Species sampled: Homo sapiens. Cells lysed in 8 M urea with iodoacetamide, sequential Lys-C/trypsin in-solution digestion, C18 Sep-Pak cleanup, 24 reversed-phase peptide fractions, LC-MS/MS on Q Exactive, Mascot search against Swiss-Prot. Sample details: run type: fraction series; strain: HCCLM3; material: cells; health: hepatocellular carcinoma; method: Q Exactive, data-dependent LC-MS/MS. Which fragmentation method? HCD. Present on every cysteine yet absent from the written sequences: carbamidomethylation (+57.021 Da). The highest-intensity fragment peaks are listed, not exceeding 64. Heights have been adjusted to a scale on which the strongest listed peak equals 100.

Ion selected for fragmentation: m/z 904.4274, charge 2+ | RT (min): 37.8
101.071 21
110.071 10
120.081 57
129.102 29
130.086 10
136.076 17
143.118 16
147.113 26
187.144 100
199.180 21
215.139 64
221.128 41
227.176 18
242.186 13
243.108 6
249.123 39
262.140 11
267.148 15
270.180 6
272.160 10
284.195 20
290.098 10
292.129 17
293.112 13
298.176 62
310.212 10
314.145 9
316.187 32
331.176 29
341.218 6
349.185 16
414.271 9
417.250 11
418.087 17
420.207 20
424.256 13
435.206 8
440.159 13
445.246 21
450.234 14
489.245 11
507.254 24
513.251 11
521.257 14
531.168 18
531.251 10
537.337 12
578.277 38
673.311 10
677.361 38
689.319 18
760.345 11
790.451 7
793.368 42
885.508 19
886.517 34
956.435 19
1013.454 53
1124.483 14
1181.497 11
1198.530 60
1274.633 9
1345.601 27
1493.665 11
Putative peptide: TLTFFGQGYSQGTGTDK
Match confidence: 99%
Modifications: none
Theoretical neutral mass: 1806.8424 Da
Mass error: -1.2 ppm
Bond coverage: 12 of 16
Protein: Saccharopine dehydrogenase-like oxidoreductase (SCCPDH, Q8NBX0)
Measured neutral mass: 1806.840 Da
Stretches of unproven order: T1-L2, G6-Q7, S10-Q11, G14-T15
Marked peaks: imm(Q) = 101.071, imm(F) = 120.081, y1-H2O = 129.102, y1-NH3 = 130.086, imm(Y) = 136.076, y1 = 147.113, a2 = 187.144, b2 = 215.139, internal-TF-CO = 221.128, internal-GQG = 243.108, internal-TF = 249.123, y2 = 262.140, b3-H2O = 298.176, b3 = 316.187, y4 = 420.207, b4-H2O = 445.246, y5 = 521.257, y6 = 578.277, y13²⁺ = 673.311, y8 = 793.368, y9 = 956.435, y10 = 1013.454, y11-NH3 = 1124.483, y12-NH3 = 1181.497, y12 = 1198.530, y13 = 1345.601